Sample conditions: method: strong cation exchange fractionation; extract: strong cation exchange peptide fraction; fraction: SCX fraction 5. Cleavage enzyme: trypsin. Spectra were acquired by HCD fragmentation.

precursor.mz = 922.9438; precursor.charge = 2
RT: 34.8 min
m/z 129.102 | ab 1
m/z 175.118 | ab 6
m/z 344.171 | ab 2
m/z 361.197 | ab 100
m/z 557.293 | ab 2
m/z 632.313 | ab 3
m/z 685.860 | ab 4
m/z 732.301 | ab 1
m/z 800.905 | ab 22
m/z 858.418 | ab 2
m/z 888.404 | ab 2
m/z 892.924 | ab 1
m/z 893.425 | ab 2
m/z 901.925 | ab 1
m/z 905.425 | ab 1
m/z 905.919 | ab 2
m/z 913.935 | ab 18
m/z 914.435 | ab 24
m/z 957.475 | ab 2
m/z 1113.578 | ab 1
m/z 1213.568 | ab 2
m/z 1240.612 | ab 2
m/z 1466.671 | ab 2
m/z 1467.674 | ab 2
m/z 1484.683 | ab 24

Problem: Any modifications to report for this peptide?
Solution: No.

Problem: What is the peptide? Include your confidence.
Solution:
1) EDTEKERPVEVGDWR, probability 0.99

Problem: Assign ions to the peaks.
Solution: 175.118 [y1], 344.171 [y2-NH3], 361.197 [y2], 557.293 [y9(2+)], 632.313 [y5], 685.860 [y11(2+)], 732.301 [b6], 800.905 [y13(2+)], 858.418 [y14(2+)], 888.404 [b7], 913.935 [precursor-H2O(2+)], 914.435 [precursor-NH3(2+)], 957.475 [y8], 1113.578 [y9], 1213.568 [b10], 1466.671 [b13-H2O], 1467.674 [b13-H2O iso1], 1484.683 [b13]

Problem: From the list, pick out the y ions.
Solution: y1, y2, y5, y8, y9, y11, y13 and y14.